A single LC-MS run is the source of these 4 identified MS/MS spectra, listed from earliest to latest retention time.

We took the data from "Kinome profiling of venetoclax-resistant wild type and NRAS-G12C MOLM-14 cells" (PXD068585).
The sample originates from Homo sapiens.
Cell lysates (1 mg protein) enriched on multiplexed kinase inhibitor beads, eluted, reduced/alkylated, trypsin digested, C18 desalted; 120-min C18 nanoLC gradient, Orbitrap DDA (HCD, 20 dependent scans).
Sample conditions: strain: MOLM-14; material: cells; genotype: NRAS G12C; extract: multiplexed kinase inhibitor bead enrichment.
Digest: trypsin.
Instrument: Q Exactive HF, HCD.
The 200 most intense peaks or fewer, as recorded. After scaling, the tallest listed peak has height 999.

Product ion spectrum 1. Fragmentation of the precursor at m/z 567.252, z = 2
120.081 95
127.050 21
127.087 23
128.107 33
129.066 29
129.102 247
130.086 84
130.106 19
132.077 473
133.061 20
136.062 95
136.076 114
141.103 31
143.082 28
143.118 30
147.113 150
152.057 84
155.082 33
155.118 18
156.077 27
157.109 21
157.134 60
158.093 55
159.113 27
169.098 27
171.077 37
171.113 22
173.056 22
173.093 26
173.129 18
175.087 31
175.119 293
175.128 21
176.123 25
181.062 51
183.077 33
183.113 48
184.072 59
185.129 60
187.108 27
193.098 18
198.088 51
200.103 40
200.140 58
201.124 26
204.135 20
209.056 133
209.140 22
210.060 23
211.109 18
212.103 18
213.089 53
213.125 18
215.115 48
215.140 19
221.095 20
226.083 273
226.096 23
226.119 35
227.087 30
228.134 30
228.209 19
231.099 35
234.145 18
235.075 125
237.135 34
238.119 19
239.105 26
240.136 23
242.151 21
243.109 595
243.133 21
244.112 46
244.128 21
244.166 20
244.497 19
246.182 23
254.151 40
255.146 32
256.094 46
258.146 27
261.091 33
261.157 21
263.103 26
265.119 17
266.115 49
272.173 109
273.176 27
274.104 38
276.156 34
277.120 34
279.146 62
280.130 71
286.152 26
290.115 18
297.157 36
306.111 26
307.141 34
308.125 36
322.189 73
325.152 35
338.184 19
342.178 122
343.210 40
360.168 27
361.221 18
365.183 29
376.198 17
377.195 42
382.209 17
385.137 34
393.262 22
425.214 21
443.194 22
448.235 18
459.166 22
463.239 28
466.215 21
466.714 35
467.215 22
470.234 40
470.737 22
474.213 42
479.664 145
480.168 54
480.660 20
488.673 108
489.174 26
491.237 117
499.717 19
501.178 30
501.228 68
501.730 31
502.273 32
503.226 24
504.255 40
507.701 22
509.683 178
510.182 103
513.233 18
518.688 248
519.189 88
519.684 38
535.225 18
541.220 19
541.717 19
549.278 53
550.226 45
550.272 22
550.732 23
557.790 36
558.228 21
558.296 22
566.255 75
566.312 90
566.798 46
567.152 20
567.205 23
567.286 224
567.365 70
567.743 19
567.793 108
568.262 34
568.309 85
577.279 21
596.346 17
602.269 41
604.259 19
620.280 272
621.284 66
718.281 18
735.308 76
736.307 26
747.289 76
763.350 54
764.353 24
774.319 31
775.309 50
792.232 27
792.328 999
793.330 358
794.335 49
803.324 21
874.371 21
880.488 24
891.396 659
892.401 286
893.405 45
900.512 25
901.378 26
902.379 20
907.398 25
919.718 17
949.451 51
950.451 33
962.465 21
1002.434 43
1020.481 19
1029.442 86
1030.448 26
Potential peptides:
1. NQVGDENW[+15.9949]R (prob. 90%)
Interpreted peaks:
| m/z | ion |
|---|---|
| 157.109 | y1-H2O |
| 158.093 | y1-NH3 |
| 173.056 | GD internal |
| 175.119 | y1 |
| 176.123 | y1+i |
| 200.140 | QV-CO internal |
| 215.115 | a2 |
| 226.083 | b2-NH3 |
| 227.087 | b2-NH3+i |
| 228.134 | QV internal |
| 243.109 | b2 |
| 244.112 | b2+i |
| 325.152 | b3-NH3 |
| 342.178 | b3 |
| 360.168 | y2-NH3 |
| 377.195 | y2 |
| 474.213 | y3-NH3 |
| 491.237 | y3 |
| 501.228 | y8-H2O^2 |
| 501.730 | y8-H2O^2+i |
| 602.269 | y4-H2O |
| 620.280 | y4 |
| 621.284 | y4+i |
| 718.281 | y5-NH3 |
| 735.308 | y5 |
| 736.307 | y5+i |
| 774.319 | y6-H2O |
| 775.309 | y6-NH3 |
| 792.328 | y6 |
| 793.330 | y6+i |
| 794.335 | y6+2i |
| 874.371 | y7-NH3 |
| 891.396 | y7 |
| 892.401 | y7+i |
| 893.405 | y7+2i |
| 1002.434 | y8-NH3 |

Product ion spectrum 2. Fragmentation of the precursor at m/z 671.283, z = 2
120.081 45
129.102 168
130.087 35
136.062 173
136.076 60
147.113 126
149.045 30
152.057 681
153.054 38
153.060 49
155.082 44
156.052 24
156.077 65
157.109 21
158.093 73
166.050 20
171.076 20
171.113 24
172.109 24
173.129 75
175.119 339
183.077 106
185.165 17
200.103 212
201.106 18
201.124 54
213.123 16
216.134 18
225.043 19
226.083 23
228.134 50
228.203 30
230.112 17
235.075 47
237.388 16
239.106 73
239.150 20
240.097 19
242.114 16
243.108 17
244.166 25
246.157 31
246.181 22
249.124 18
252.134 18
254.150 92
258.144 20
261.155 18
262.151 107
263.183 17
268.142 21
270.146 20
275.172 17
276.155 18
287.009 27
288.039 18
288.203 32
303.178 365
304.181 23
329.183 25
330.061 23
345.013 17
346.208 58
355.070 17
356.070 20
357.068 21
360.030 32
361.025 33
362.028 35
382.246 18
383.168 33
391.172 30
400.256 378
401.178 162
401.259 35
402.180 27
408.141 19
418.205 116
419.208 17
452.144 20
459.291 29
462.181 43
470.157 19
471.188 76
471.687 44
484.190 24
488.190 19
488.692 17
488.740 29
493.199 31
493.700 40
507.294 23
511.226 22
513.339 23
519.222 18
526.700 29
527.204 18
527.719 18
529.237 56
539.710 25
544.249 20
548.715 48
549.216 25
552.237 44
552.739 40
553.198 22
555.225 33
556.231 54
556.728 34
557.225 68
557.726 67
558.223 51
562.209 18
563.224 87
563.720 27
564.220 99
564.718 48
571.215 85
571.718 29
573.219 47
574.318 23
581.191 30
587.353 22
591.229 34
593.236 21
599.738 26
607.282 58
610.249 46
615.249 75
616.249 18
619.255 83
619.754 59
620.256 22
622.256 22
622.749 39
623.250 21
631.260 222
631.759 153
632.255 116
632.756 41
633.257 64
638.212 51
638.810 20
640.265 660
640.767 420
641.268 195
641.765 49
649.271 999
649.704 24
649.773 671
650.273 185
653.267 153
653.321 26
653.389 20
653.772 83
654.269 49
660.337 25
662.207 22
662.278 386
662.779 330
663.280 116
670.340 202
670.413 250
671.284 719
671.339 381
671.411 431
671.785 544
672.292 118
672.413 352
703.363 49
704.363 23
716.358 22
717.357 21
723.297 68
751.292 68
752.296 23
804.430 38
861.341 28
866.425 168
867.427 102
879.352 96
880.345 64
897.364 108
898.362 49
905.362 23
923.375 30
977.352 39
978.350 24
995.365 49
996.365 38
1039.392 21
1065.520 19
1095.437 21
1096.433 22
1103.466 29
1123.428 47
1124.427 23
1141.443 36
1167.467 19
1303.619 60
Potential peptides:
1. VQEGETIEDGAR with a calcium ion in place of two protons (+37.947 Da) (unlocalised) (prob. 90%)
Interpreted peaks:
| m/z | ion |
|---|---|
| 157.109 | y1-H2O |
| 158.093 | y1-NH3 |
| 175.119 | y1 |
| 228.134 | b2 |
| 246.157 | y2 |
| 303.178 | y3 |
| 304.181 | y3+i |
| 401.178 | y4-NH3 |
| 402.180 | y4-NH3+i |
| 418.205 | y4 |
| 419.208 | y4+i |
| 452.144 | b4 |
| 529.237 | y5-H2O |
| 548.715 | y10-H2O^2 |
| 549.216 | y10-H2O^2+i |
| 553.198 | a5 |
| 581.191 | b5 |
| 660.337 | y6 |
| 662.278 | precursor-H2O^2 |
| 662.779 | precursor-H2O^2+i |
| 663.280 | precursor-H2O^2+2i |
| 671.284 | precursor^2 |
| 671.785 | precursor^2+i |
| 672.292 | precursor^2+2i |
| 1039.392 | b9 |
| 1167.467 | b11 |

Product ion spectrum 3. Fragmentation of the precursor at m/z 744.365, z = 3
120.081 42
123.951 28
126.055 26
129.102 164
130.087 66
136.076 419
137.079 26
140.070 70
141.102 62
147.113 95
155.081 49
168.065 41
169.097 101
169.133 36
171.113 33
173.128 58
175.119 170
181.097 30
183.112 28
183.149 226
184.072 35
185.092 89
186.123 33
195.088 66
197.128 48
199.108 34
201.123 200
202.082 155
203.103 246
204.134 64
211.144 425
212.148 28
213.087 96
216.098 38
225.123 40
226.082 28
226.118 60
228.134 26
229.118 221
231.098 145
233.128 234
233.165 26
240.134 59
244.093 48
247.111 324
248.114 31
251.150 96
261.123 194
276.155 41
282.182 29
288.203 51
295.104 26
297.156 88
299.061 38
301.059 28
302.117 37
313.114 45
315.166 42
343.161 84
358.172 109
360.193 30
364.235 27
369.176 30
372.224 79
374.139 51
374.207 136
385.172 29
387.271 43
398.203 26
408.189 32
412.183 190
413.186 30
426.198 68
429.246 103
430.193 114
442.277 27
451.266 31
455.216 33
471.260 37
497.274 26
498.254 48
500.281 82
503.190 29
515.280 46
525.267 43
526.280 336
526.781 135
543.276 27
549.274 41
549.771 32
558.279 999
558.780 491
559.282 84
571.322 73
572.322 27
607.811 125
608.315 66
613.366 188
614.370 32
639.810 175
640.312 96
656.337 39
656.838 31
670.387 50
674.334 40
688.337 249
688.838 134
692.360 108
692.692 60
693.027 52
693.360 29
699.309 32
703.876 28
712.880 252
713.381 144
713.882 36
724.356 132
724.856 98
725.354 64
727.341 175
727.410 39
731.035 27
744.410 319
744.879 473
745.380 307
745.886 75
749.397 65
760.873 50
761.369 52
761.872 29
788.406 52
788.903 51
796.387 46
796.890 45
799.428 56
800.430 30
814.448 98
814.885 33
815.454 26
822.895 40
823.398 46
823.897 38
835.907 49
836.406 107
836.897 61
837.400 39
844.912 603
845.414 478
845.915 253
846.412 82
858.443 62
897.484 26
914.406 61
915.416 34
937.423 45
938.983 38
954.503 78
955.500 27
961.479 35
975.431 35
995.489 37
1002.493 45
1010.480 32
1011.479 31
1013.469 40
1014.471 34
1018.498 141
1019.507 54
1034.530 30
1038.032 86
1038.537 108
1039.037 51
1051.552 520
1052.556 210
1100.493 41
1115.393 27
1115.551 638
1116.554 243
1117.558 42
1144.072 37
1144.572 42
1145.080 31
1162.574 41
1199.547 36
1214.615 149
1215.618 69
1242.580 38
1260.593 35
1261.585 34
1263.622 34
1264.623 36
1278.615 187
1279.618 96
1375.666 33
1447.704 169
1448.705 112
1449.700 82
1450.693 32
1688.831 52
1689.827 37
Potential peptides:
1. VENSIPAAGETQNVEVAAGPAGK, carrying a sodium ion in place of a proton (+21.982 Da) at an undetermined site (prob. 90%)
Interpreted peaks:
| m/z | ion |
|---|---|
| 129.102 | y1-H2O |
| 130.087 | y1-NH3 |
| 147.113 | y1 |
| 186.123 | y2-H2O |
| 201.123 | a2 |
| 204.134 | y2 |
| 226.118 | AGP internal |
| 229.118 | b2 |
| 240.134 | PAA internal |
| 282.182 | IPA internal |
| 297.156 | PAAG internal |
| 315.166 | a3 |
| 343.161 | b3 |
| 372.224 | y4 |
| 412.183 | b4-H2O |
| 413.186 | b4-H2O+i |
| 426.198 | PAAGE internal |
| 429.246 | y5 |
| 430.193 | b4 |
| 500.281 | y6 |
| 515.280 | a5 |
| 525.267 | b5-H2O |
| 543.276 | b5 |
| 571.322 | y7 |
| 572.322 | y7+i |
| 670.387 | y8 |
| 760.873 | y16^2 |
| 761.369 | y16^2+i |
| 761.872 | y16^2+2i |
| 796.387 | y17^2 |
| 796.890 | y17^2+i |
| 835.907 | y18-H2O^2 |
| 836.406 | y18-NH3^2 |
| 844.912 | y18^2 |
| 845.414 | y18^2+i |
| 845.915 | y18^2+2i |
| 846.412 | y18^2+3i |
| 1034.530 | y11 |
| 1162.574 | y12 |
| 1263.622 | y13 |
| 1264.623 | y13+i |
| 1688.831 | y18 |
| 1689.827 | y18+i |

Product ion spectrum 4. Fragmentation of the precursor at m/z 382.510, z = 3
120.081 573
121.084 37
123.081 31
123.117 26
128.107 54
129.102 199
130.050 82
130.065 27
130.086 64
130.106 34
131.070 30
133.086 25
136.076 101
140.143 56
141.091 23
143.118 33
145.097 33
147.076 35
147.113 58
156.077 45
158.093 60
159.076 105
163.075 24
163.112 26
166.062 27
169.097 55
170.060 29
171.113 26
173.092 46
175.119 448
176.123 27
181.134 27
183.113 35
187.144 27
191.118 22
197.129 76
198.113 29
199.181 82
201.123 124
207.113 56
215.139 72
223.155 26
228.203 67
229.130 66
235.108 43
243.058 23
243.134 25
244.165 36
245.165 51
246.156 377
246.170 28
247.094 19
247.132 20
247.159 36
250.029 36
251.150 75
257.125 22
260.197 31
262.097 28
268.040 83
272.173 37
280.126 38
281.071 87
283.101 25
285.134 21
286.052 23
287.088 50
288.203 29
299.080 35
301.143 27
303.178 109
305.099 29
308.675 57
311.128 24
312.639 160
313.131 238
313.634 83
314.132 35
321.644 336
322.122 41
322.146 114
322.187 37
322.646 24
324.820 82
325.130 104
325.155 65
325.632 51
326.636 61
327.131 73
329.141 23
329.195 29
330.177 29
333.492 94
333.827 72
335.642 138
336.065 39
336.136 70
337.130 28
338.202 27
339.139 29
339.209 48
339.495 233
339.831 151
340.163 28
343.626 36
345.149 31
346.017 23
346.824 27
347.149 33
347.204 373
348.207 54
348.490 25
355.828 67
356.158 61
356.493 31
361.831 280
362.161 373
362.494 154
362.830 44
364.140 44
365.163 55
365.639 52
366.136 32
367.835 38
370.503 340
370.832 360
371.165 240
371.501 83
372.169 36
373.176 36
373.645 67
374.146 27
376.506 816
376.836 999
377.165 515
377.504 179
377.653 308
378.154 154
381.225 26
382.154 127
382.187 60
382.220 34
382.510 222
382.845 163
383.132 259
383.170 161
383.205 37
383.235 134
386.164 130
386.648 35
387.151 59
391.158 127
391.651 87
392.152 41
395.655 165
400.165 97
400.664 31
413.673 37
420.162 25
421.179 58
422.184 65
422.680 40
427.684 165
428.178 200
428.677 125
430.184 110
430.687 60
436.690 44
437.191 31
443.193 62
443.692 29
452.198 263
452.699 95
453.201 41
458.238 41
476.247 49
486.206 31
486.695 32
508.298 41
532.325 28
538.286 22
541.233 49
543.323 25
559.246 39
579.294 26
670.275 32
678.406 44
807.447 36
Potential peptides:
1. ELIFEETAR, carrying a calcium ion in place of two protons (+37.947 Da) at an undetermined site (prob. 90%)
Interpreted peaks:
| m/z | ion |
|---|---|
| 120.081 | imm F |
| 121.084 | imm F+i |
| 158.093 | y1-NH3 |
| 175.119 | y1 |
| 176.123 | y1+i |
| 215.139 | a2 |
| 229.130 | y2-NH3 |
| 243.134 | b2 |
| 246.156 | y2 |
| 322.122 | y5^2 |
| 329.195 | y3-H2O |
| 330.177 | y3-NH3 |
| 339.495 | y8^3 |
| 339.831 | y8^3+i |
| 340.163 | y8^3+2i |
| 347.204 | y3 |
| 348.207 | y3+i |
| 376.506 | precursor-H2O^3 |
| 376.836 | precursor-NH3^3 |
| 382.510 | precursor^3 |
| 382.845 | precursor^3+i |
| 386.648 | y6-H2O^2 |
| 395.655 | y6^2 |
| 443.193 | y7-H2O^2 |
| 443.692 | y7-H2O^2+i |
| 452.198 | y7^2 |
| 452.699 | y7^2+i |
| 453.201 | y7^2+2i |
| 458.238 | y4-H2O |
| 476.247 | y4 |
| 541.233 | LIFE[+37.9469] internal |
| 670.275 | b5 |